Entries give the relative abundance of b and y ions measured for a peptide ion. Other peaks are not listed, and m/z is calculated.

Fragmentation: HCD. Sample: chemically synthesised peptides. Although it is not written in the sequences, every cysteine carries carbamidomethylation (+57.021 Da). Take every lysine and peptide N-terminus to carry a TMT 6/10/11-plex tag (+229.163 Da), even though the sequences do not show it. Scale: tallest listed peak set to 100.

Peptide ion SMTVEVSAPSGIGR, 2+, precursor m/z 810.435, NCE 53
(175.119, 48) = y1, (232.140, 17) = y2, (317.202, 100) = b1, (345.224, 4) = y3, (402.246, 13) = y4
(448.243, 58) = b2, (489.278, 3) = y5, (549.290, 81) = b3, (586.331, 16) = y6, (648.359, 44) = b4
(657.368, 3) = y7, (744.400, 6) = y8, (777.401, 59) = b5, (843.468, 6) = y9, (876.470, 8) = b6
(963.502, 3) = b7

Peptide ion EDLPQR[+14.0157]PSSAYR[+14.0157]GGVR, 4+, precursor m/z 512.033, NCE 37
(175.119, 12) = y1, (331.209, 2) = y3, (355.193, 2) = y10+++, (359.213, 4) = b1, (388.230, 19) = y4
(396.727, 1) = y7++, (411.899, 1) = y11+++, (440.243, 2) = y8++, (474.240, 69) = b2, (483.759, 7) = y9++
(486.936, 7) = y13+++, (491.780, 8) = b6++, (524.630, 100) = y14+++, (532.286, 55) = y10++, (540.306, 10) = b7++
(553.300, 2) = b12+++, (562.973, 6) = y15+++, (572.307, 1) = b13+++, (587.324, 30) = b3, (591.314, 3) = b14+++
(624.337, 5) = b15+++, (627.338, 7) = b9++, (662.857, 12) = b10++, (684.377, 1) = b4, (744.388, 5) = b11++
(812.435, 2) = b5, (829.447, 1) = b12++

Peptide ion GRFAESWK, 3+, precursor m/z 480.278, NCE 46
(222.150, 43) = b2++, (287.192, 12) = b1, (295.684, 3) = b3++, (331.203, 5) = b4++, (376.276, 100) = y1
(395.724, 14) = b5++, (425.237, 19) = y5++, (439.240, 8) = b6++, (443.293, 10) = b2, (532.280, 2) = b7++
(562.355, 31) = y2, (590.361, 5) = b3, (649.387, 28) = y3, (661.398, 4) = b4, (778.430, 10) = y4
(790.441, 14) = b5, (849.467, 14) = y5, (877.473, 7) = b6, (1063.552, 2) = b7

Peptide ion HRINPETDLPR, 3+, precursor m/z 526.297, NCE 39
(175.119, 19) = y1, (262.169, 5) = b2++, (272.172, 9) = y2, (375.732, 9) = b4++, (385.256, 47) = y3
(414.217, 5) = y7++, (424.259, 2) = b5++, (488.780, 9) = b6++, (500.283, 4) = y4, (523.330, 1) = b2
(539.304, 3) = b7++, (596.817, 100) = b8++, (601.330, 11) = y5, (605.831, 2) = y10++, (653.359, 9) = b9++
(701.886, 3) = b10++, (730.373, 4) = y6, (750.457, 2) = b4, (827.426, 10) = y7, (941.469, 2) = y8
(1054.553, 2) = y9, (1192.627, 1) = b8

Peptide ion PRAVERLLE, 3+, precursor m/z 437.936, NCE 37
(148.060, 88) = y1, (242.166, 54) = b2++, (261.145, 29) = y2, (277.684, 12) = b3++, (327.223, 33) = b1
(391.740, 75) = b5++, (469.790, 17) = b6++, (483.324, 8) = b2, (526.332, 4) = b7++, (530.330, 54) = y4
(659.372, 100) = y5, (758.441, 63) = y6, (782.472, 25) = b5, (829.478, 83) = y7

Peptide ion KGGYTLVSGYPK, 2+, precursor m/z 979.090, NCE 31
(376.276, 8) = y1, (473.328, 100) = y2, (539.837, 2) = b6++, (587.428, 18) = b1, (589.371, 4) = b7++
(632.887, 2) = b8++, (636.392, 7) = y3, (644.450, 4) = b2, (661.398, 11) = b9++, (693.413, 12) = y4
(701.471, 3) = b3, (742.929, 13) = b10++, (780.445, 22) = y5, (791.456, 2) = b11++, (864.534, 6) = b4
(879.514, 6) = y6, (965.582, 5) = b5, (992.598, 4) = y7, (1078.666, 7) = b6, (1093.646, 3) = y8
(1177.734, 13) = b7, (1264.767, 5) = b8, (1321.788, 5) = b9, (1370.752, 6) = y11, (1484.851, 15) = b10

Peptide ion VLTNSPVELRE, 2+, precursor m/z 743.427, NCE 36
(304.162, 10) = y2, (329.239, 100) = b1, (417.246, 88) = y3, (442.323, 45) = b2, (543.370, 22) = b3
(546.288, 5) = y4, (645.357, 3) = y5, (657.413, 26) = b4, (669.901, 21) = b10++, (742.409, 28) = y6
(744.445, 68) = b5, (829.441, 13) = y7, (940.567, 18) = b7, (943.484, 14) = y8, (1044.532, 27) = y9
(1069.609, 31) = b8, (1157.616, 46) = y10, (1182.693, 4) = b9

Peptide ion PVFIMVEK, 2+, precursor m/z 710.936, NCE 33
(376.276, 100) = y1, (426.291, 66) = b2, (505.318, 34) = y2, (573.360, 67) = b3, (604.387, 32) = y3
(686.444, 65) = b4, (735.427, 73) = y4, (817.484, 30) = b5, (848.511, 46) = y5, (916.553, 20) = b6
(995.580, 52) = y6, (1045.595, 27) = b7, (1094.648, 10) = y7

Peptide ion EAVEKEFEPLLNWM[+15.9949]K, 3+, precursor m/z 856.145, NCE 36
(359.213, 11) = b1, (376.276, 24) = y1, (430.250, 9) = b2, (508.313, 7) = b5++, (523.311, 6) = y2
(529.318, 7) = b3, (572.834, 28) = b6++, (573.831, 4) = y7++, (646.369, 29) = b7++, (658.361, 10) = b4
(709.390, 7) = y3, (710.890, 100) = b8++, (759.416, 48) = b9++, (815.958, 51) = b10++, (872.500, 40) = b11++
(929.522, 32) = b12++, (936.517, 6) = y5, (1015.619, 2) = b5, (1022.561, 7) = b13++, (1069.092, 2) = y13++
(1144.661, 5) = b6, (1146.654, 9) = y7, (1291.730, 2) = b7, (1420.772, 14) = b8, (1743.993, 3) = b11